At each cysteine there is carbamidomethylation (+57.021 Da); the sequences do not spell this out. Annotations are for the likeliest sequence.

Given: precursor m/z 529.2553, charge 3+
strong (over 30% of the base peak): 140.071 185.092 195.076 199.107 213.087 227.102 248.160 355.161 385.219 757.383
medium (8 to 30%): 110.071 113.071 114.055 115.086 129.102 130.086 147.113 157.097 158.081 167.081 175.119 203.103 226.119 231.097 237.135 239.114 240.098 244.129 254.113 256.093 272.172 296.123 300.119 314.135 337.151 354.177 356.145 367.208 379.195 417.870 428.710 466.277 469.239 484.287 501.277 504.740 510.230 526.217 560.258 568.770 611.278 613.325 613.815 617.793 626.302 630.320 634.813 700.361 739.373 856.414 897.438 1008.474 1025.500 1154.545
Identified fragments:
m/z 757.38: y7
m/z 227.10: internal-PE
m/z 385.22: y3
m/z 185.09: internal-SP
m/z 355.16: internal-PEQ
m/z 213.09: b2-H2O
m/z 248.16: y2
m/z 199.11: internal-PE-CO
m/z 739.37: y7-H2O
m/z 484.29: y4
m/z 129.10: y1-H2O
m/z 626.30: y11-NH3^2
m/z 700.36: y6
m/z 203.10: a2
m/z 157.10: internal-SP-CO
m/z 613.33: y5
m/z 300.12: b3-H2O
m/z 367.21: y3-H2O
m/z 239.11: internal-HT
m/z 110.07: immonium H
m/z 314.14: internal-SPE
m/z 231.10: b2
m/z 147.11: y1
m/z 1025.50: y9-NH3
m/z 379.20: y7^2
m/z 897.44: y8-NH3
m/z 296.12: internal-SPE-H2O
m/z 634.81: y11^2
m/z 167.08: internal-SP-H2O
m/z 337.15: internal-PEQ-H2O
m/z 466.28: y4-H2O
m/z 1154.55: y10-NH3
m/z 130.09: y1-NH3
m/z 237.14: internal-VH
m/z 526.22: b5-H2O
Rank 1: ETSPEQR[Deamidated]GSEVHTK
How sure: high, 85%
Lower-ranked matches: ETSPEQ[Deamidated]RGSEVHTK [very low, 10%]
The peaks do not settle the modification site.
Modifications: citrullination on R7
Monoisotopic mass: 1584.7380 Da
Error: +3.8 ppm
Backbone bonds with an ion: 9 of 13
Protein match: Desmin (DES, P17661)
Location: 430-443
Order not fixed by the main ion series: E1-T2, P4-R7

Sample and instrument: Biological source: Homo sapiens. The proteins underwent trypsin digestion. MS2 fragmentation method: HCD.